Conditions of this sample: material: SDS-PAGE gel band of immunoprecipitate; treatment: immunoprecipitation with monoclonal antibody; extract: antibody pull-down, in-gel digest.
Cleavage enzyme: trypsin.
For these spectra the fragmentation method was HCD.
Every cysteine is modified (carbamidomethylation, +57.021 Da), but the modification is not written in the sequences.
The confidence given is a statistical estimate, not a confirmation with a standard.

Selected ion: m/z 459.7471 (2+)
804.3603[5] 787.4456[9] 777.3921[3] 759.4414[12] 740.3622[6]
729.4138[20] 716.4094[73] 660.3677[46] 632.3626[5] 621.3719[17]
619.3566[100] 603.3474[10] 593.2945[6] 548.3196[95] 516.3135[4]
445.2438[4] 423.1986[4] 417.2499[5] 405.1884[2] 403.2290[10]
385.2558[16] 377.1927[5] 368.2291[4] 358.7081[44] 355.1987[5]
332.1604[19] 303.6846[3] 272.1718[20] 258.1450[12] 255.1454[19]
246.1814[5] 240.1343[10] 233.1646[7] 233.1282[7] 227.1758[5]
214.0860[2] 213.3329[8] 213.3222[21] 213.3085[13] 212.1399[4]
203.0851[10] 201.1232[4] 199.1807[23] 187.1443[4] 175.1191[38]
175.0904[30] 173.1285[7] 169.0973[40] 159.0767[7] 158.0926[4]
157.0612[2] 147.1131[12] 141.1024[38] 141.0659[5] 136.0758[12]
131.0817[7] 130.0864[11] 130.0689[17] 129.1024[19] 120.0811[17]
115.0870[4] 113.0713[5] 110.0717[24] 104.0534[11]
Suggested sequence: MAPAYLPR
Posterior probability: 0.99
Modified residues: none | Molecular formula: C42H67N11O10S | Calculated monoisotopic mass: 917.4793 Da | Precursor error: +0.4 ppm | Backbone bonds with an ion: 7 of 7 | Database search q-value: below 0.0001 | Species: Homo sapiens | Observed mass: 917.480 Da
What each peak is:
m/z 619.3566: y5
m/z 548.3196: y4
m/z 716.4094: y6
m/z 358.7081: y6++
m/z 169.0973: internal AP
m/z 175.1191: y1
m/z 141.1024: internal AP-CO
m/z 175.0904: a2
m/z 272.1718: y2
m/z 255.1454: y2-NH3
m/z 332.1604: internal PAY
m/z 385.2558: y3
m/z 136.0758: immonium Y
m/z 104.0534: immonium M
m/z 240.1343: internal APA
m/z 203.0851: b2
m/z 787.4456: y7
m/z 445.2438: internal PAYL
m/z 158.0926: y1-NH3
m/z 368.2291: y3-NH3
Probable co-eluting peptide: GTVGSILDR (2+), giving b2 159.0767, b3 258.1450, y3 403.2290, y4 516.3135, y5 603.3474, y6 660.3677, y7 759.4414